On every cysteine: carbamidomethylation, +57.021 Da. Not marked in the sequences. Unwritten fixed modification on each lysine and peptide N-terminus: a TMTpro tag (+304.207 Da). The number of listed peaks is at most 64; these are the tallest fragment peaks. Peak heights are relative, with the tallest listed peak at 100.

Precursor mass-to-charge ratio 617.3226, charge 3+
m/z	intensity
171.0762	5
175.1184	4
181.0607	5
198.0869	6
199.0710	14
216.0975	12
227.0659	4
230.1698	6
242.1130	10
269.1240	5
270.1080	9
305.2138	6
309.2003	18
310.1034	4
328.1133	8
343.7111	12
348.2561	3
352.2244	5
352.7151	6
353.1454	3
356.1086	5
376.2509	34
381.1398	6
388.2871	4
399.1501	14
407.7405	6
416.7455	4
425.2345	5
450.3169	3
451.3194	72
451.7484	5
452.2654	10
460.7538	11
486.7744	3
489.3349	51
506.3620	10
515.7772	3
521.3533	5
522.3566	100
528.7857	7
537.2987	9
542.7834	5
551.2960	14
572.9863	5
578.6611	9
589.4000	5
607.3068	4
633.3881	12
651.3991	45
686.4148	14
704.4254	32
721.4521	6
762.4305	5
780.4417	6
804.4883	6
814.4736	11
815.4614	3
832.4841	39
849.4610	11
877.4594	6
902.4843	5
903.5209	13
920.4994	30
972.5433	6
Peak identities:
mz,ion
451.3194,y1
522.3566,y2
651.3991,y3
780.4417,y4
376.2509,b1
489.3349,b2
704.4254,b4
832.4841,b5
903.5209,b6
633.3881,y3-H2O
762.4305,y4-H2O
849.4610,y5-H3PO4
425.2345,y5-H3PO4++
920.4994,y6-H3PO4
460.7538,y6-H3PO4++
686.4148,b4-H2O
814.4736,b5-H2O
815.4614,b5-NH3
972.5433,b7-H3PO4
348.2561,a1
589.4000,a3
804.4883,a5
198.0869,internal-QS-H2O
216.0975,internal-QS
305.2138,tag ion
Proposed sequence: ALQSQAS[Phospho]EEAK (0.99)
Elemental formula: C63[13C]14H131N16[15N]4O29P
Theoretical neutral mass: 1848.9480 Da
Error: -1.1 ppm
Matched intensity: 67%
Backbone bonds with an ion: 9 of 10
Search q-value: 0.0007
Protein match: Monocarboxylate transporter 8 (SLC16A2, P36021)
Species: Homo sapiens
Residues whose order the peaks leave open: Q3-S4

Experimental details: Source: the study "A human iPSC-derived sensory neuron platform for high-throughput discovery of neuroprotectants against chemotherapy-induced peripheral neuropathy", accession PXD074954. Species sampled: Homo sapiens. Sample conditions: run type: fraction series; extract: Fe-NTA phosphopeptide enrichment; fraction: 6. The enzyme used for digestion was trypsin. Acquisition: HCD on Orbitrap Ascend.